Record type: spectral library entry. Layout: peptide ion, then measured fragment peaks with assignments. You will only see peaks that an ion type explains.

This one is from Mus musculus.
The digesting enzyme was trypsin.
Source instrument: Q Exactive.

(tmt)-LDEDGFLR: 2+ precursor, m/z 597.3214
102.055 9 E immonium
120.081 30 F immonium
175.119 76 y1
230.171 85 tag ion
271.177 15 y2-NH3
315.259 12 a1
343.254 20 b1
458.282 44 b2
492.294 100 y4
587.326 25 b3
702.351 64 b4
736.359 33 y6
759.368 36 b5
906.444 43 b6
Estimated confidence: confident, 99%